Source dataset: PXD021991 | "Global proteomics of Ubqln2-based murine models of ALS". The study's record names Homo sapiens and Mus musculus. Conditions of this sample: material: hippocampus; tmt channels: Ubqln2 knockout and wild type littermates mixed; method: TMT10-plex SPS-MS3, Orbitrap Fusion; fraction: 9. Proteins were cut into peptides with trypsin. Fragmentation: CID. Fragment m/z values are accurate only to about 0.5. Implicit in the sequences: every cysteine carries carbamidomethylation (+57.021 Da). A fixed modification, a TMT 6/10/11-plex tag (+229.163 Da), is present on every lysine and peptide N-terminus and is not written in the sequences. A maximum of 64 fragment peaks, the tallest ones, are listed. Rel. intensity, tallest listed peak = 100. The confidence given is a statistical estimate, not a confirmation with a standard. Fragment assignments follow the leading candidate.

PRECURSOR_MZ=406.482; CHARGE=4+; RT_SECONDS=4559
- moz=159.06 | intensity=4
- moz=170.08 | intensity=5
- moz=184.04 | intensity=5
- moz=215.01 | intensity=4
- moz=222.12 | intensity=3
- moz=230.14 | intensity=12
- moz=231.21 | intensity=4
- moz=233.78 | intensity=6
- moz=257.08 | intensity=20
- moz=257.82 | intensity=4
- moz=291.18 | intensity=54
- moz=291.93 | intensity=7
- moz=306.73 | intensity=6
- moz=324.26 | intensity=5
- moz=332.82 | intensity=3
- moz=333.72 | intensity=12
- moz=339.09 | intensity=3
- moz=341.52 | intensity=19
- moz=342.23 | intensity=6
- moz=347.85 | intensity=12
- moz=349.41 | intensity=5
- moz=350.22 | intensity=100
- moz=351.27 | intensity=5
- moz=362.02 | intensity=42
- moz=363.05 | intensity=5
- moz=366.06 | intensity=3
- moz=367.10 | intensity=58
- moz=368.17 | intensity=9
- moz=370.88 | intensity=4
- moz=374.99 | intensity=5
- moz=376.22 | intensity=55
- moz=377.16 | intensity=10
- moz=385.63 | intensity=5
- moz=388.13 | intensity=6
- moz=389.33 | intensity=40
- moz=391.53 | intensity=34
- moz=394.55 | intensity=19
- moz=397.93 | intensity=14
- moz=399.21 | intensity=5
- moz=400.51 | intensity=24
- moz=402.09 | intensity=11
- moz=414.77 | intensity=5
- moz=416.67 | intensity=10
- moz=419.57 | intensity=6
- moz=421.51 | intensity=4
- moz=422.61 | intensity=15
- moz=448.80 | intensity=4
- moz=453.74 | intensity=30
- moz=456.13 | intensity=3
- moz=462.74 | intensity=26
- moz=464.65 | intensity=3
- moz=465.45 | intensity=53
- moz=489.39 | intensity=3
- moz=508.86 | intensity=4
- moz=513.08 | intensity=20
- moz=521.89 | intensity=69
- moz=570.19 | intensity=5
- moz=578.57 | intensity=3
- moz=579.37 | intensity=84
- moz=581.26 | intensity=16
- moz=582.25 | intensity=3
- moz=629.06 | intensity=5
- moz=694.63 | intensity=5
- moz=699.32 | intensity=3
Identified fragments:
159.06 → imm(W)
257.08 → y2++
291.18 → b3++
347.85 → b4++
350.22 → y3++
367.10 → b1+
368.17 → b1+ iso1
376.22 → y1+
377.16 → y1+ iso1
389.33 → b5-H2O++
402.09 → precursor-H2O++++
414.77 → y4++
416.67 → b8+++
453.74 → b6-H2O++
462.74 → b6++
465.45 → y5++
521.89 → y6++
579.37 → y7++
581.26 → b3+
582.25 → b3+ iso1
699.32 → y3+
Sequence: HVDITEWHK
Confidence: 0.99
Modified residues: only the fixed ones
Share of listed intensity explained: 65%
From protein: Dihydropyrimidinase-related protein 2 (Dpysl2, O08553)
Location: 138-146
Neutral mass: 1621.899 Da
Termini: one end was not made by the enzyme
Residues the ladder does not order: none